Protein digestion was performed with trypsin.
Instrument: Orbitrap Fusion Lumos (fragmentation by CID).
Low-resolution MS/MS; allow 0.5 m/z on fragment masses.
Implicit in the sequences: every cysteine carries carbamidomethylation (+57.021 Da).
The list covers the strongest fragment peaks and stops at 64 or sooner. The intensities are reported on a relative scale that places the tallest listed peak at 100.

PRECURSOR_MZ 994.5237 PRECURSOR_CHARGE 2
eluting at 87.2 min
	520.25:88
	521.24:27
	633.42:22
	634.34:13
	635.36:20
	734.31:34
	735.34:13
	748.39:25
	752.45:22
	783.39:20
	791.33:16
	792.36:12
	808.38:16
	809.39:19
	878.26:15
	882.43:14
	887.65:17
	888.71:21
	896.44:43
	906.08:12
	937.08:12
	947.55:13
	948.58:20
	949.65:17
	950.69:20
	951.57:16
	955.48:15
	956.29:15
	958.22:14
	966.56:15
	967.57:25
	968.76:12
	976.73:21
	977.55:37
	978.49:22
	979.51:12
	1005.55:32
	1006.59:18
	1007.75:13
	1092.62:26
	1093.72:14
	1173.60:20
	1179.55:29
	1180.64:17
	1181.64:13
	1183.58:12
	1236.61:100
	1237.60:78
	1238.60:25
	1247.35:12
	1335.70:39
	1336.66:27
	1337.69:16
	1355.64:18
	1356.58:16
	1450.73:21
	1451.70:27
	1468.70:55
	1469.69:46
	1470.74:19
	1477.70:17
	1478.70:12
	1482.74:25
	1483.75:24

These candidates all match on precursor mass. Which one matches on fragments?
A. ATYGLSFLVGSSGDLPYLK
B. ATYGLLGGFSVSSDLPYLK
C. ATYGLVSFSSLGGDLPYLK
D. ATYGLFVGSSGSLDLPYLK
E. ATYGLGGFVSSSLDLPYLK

Option D, ATYGLFVGSSGSLDLPYLK. Tally of matched b and y ions: 8 for A, 7 for B, 7 for C, 15 for D and 7 for E.

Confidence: confident, 99%
Assignments:
m/z 520.25: y4
m/z 521.24: y4 isotope
m/z 633.42: y5
m/z 635.36: b6-H2O
m/z 734.31: b7-H2O
m/z 735.34: b7-H2O isotope
m/z 748.39: y6
m/z 752.45: b7
m/z 791.33: b8-H2O
m/z 809.39: b8
m/z 896.44: b9
m/z 948.58: y8
m/z 955.48: a10
m/z 1005.55: y9
m/z 1006.59: y9 isotope
m/z 1092.62: y10
m/z 1093.72: y10 isotope
m/z 1179.55: y11
m/z 1180.64: y11 isotope
m/z 1236.61: y12
m/z 1237.60: y12 isotope
m/z 1335.70: y13
m/z 1336.66: y13 isotope
m/z 1355.64: b14
m/z 1356.58: b14 isotope
m/z 1450.73: b15-H2O
m/z 1468.70: b15
m/z 1469.69: b15 isotope
m/z 1482.74: y14
m/z 1483.75: y14 isotope